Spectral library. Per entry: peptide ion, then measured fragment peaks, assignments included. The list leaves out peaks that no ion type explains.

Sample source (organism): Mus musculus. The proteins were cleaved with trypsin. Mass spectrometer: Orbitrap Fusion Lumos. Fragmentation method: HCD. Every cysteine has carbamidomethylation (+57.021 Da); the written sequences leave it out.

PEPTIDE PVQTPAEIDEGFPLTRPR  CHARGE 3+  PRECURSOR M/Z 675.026
120.080(5)[imm F] 169.134(48)[a2] 175.119(3)[y1] 197.130(23)[b2] 212.102(4)[int QT-H2O] 228.134(2)[int VQ] 230.113(5)[int QT] 272.171(2)[y2]
325.188(19)[b3] 370.231(2)[y6²⁺] 399.188(4)[int TPAE] 408.224(3)[b4-H2O] 426.243(10)[b4] 472.278(5)[y8²⁺] 526.254(3)[int PAEID] 536.802(17)[y9²⁺]
650.856(5)[y11²⁺] 669.024(10)[p-H2O³⁺] 715.371(5)[y12²⁺] 739.464(3)[y6] 750.898(6)[y13²⁺] 799.424(100)[y14²⁺] 840.930(4)[y15-H2O²⁺] 849.949(50)[y15²⁺]
904.972(20)[y16-H2O²⁺] 905.467(49)[y16-NH3²⁺] 913.977(79)[y16²⁺] 943.548(3)[y8] 951.478(3)[b9] 963.512(23)[y17²⁺]
Est. probability: 99%

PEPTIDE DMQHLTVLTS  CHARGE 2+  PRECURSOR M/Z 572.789
110.071(6)[imm H] 173.128(9)[int TV-CO] 187.144(7)[int LT-CO] 189.088(22)[y2-H2O] 197.129(4)[int LT-H2O] 201.124(28)[int TV] 207.098(75)[y2] 215.140(18)[int LT]
219.080(8)[a2] 247.077(3)[b2] 251.151(4)[int HL] 302.171(11)[y3-H2O] 320.181(5)[y3] 354.664(4)[b6-H2O²⁺] 375.134(3)[b3] 404.199(4)[b7-H2O²⁺]
469.746(4)[b8²⁺] 506.268(5)[y9-H2O²⁺] 511.268(4)[b9-H2O²⁺] 512.197(21)[b4] 520.270(21)[b9²⁺] 563.790(32)[p-H2O²⁺] 597.288(7)[a5] 625.278(39)[b5]
708.317(32)[b6-H2O] 726.327(37)[b6] 797.397(7)[a7] 807.386(100)[b7-H2O] 825.397(83)[b7] 910.481(8)[a8] 920.467(11)[b8-H2O] 938.480(80)[b8]
1021.522(9)[b9-H2O] 1039.531(5)[b9]
Est. probability: 99%

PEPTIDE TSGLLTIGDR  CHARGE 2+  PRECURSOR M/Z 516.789
143.119(15)[int GL-CO] 145.061(3)[int SG] 161.093(25)[a2] 171.077(5)[b2-H2O] 171.114(9)[int GL] 175.120(13)[y1] 187.144(3)[int LT-CO] 189.088(23)[b2]
199.181(3)[int LL-CO] 215.139(4)[int LT] 227.176(3)[int LL] 228.099(26)[b3-H2O] 246.109(22)[b3] 258.145(9)[int SGL] 284.199(4)[int GLL] 331.199(25)[a4]
341.183(6)[b4-H2O] 347.170(21)[y3] 359.194(22)[b4] 371.230(5)[int SGLL] 444.283(5)[a5] 454.269(7)[b5-H2O] 460.253(25)[y4] 472.278(5)[b5]
507.787(8)[p-H2O²⁺] 555.316(4)[b6-H2O] 561.302(93)[y5] 656.374(5)[y6-H2O] 674.386(100)[y6] 787.469(15)[y7] 827.464(4)[y8-NH3] 844.492(88)[y8]
931.524(15)[y9]
Est. probability: 99%